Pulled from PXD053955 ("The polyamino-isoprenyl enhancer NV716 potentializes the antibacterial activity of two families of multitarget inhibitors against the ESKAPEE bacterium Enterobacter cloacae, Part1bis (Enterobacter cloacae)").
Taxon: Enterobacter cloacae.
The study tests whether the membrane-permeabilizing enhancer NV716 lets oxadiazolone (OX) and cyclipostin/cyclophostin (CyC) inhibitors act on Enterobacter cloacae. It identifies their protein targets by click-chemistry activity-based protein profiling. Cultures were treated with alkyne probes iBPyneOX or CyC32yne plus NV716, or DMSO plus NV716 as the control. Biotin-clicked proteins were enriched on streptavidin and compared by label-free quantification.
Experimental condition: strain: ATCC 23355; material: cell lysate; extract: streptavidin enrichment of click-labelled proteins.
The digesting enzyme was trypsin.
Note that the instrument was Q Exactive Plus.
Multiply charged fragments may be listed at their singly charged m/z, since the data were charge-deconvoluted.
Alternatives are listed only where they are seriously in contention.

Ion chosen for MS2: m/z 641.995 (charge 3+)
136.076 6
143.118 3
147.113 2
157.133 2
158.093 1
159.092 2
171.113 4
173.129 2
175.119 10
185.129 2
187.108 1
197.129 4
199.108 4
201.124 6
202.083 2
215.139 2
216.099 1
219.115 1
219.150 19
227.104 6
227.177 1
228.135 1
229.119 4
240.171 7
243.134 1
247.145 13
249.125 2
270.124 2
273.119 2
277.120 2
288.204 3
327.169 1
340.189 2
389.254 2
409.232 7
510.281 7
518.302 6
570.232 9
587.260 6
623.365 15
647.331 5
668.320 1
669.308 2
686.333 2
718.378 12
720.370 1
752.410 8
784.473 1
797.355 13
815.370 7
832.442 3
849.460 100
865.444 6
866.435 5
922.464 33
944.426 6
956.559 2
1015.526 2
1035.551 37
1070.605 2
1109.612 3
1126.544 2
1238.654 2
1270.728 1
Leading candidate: QWSNAVEFLPELTPHR
Estimated confidence: confident
Also possible: none in contention
Modified residues: none | Intensity explained: 58% | Precursor neutral mass: 1922.963 Da
Explained peaks: 175.119 = y1 | 409.232 = y3 | 510.281 = y4 | 623.365 = y5 | 752.410 = y6 | 849.460 = y7 | 1109.612 = y9 | 1238.654 = y10 | 587.260 = b5 | 686.333 = b6 | 815.370 = b7 | 158.093 = y1-NH3 | 832.442 = y7-NH3 | 570.232 = b5-NH3 | 668.320 = b6-H2O | 797.355 = b7-H2O | 944.426 = b8-H2O | 866.435 = b15-H2O++ | 143.118 = AV-CO internal | 171.113 = AV internal | 197.129 = LT-H2O internal | 199.108 = TP internal | 201.124 = VE-CO internal | 202.083 = SN internal | 215.139 = LT internal | 227.104 = PE internal | 229.119 = VE internal | 243.134 = EL internal | 249.125 = EF-CO internal | 273.119 = SNA internal | 277.120 = EF internal | 340.189 = LPE internal | 159.092 = imm W